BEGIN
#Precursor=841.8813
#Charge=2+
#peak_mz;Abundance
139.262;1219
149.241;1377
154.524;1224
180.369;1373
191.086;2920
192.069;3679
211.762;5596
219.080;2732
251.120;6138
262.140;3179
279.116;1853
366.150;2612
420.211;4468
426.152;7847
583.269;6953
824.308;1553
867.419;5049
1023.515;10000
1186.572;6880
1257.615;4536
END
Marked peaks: 1023.515 = y10, 426.152 = b3, 583.269 = y5, 1186.572 = y11, 251.120 = a2, 867.419 = y8, 1257.615 = y12, 420.211 = y4, 262.140 = y2, 191.086 = internal M(+15.99)A-CO, 219.080 = internal M(+15.99)A, 366.150 = internal FM(+15.99)A, 279.116 = b2
Shortlist:
* MFM(+15.99)AYGVNAVYGTDK | 0.98
Elemental formula: C75H111N17O23S2
Error: +0.0 ppm
Matched intensity: 80%
Bonds covered: 8 of 14
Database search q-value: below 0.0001
Source protein: NAD-dependent malic enzyme 1 (mleA, P54572)
Species: Bacillus subtilis

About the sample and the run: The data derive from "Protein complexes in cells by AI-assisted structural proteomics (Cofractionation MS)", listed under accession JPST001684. The sample comes from Bacillus subtilis subsp. subtilis str. 168. Sample conditions: strain: 168. Cleaved with trypsin. The instrument was Q Exactive.